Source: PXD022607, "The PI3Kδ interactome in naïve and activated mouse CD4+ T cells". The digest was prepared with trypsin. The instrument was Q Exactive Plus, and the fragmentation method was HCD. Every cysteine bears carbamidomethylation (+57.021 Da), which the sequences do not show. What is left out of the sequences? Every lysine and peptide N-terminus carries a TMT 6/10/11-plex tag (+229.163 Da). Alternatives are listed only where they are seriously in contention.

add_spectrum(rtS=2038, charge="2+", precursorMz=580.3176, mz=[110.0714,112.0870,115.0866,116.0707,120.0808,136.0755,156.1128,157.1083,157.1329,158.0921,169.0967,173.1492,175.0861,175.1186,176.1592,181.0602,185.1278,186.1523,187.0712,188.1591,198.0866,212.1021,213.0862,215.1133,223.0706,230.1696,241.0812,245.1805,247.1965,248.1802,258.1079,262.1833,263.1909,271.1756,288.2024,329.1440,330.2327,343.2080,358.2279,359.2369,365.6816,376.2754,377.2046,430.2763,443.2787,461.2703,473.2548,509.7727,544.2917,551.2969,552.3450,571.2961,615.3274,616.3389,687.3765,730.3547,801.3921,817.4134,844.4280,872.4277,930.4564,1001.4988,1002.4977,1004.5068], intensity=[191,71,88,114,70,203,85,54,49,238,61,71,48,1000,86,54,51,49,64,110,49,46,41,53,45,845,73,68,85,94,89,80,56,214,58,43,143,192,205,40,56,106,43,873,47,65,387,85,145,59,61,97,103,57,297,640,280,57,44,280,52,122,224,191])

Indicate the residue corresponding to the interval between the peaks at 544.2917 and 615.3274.
The gap amounts to 71.0357; the matching residue is alanine (A) at residue mass 71.0371.

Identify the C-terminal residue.
Arginine, symbol R.

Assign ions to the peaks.
* 112.0870 = imm. R-NH3
* 157.1083 = y1-H2O
* 157.1329 = AL-CO internal
* 158.0921 = y1-NH3
* 175.1186 = y1
* 185.1278 = AL internal
* 187.0712 = DA internal
* 230.1696 = intact tag
* 258.1079 = DAA internal
* 271.1756 = y2-NH3
* 288.2024 = y2
* 329.1440 = AADA internal
* 330.2327 = a1
* 358.2279 = b1
* 359.2369 = y3
* 430.2763 = y4
* 473.2548 = b2
* 544.2917 = b3
* 615.3274 = b4
* 616.3389 = y6
* 687.3765 = y7
* 730.3547 = b5
* 801.3921 = b6
* 872.4277 = b7

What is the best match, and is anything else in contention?
QDAADAALR
Conf.: very high
Alternative assignments: none

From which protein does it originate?
Double-stranded RNA-specific adenosine deaminase (Adar, Q99MU3), residues 731 to 739.

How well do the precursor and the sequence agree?
The m/z calculates to 580.3171, so the error is +0.9 ppm.

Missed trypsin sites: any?
Zero.